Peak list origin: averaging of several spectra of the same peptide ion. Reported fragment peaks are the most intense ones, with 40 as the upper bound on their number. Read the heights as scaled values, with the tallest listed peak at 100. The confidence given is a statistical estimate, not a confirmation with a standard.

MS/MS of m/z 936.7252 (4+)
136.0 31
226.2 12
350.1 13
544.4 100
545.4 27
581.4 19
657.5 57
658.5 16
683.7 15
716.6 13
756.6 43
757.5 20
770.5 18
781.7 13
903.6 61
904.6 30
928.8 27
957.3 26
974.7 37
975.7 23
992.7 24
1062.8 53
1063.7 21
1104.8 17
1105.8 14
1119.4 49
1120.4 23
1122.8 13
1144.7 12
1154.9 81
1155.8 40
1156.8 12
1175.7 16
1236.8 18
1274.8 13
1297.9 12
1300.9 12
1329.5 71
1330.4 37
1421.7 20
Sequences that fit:
1. LPIHDADFGWGRPVFM(+15.99)GPGGIAYEGLAFVLPSANR - fairly high
PTMs: oxidation on M16; Molecular formula: C174H255N45O46S; Theoretical neutral mass: 3742.8719 Da; Explained intensity: 68%; Order taken from the database: L1-R12, P13-V14, F15-M16, P18-G20, Y23-E24, P31-R35
Ions assigned:
  544.4 y5
  657.5 y6
  756.6 y7
  903.6 y8
  974.7 y9
  1144.7 y11
  683.7 b12²⁺
  781.7 b14²⁺
  928.8 b16²⁺
  957.3 b17²⁺
  1062.8 b20²⁺
  1119.4 b21²⁺
  1154.9 b22²⁺
  770.5 b22³⁺
  1300.9 b24²⁺
  1329.5 b25²⁺
  545.4 y5 isotope
  658.5 y6 isotope
  757.5 y7 isotope
  904.6 y8 isotope
  975.7 y9 isotope

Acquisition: Source species: Zea mays. Method used for fragmentation: HCD. Fragment tolerance: 0.5 m/z.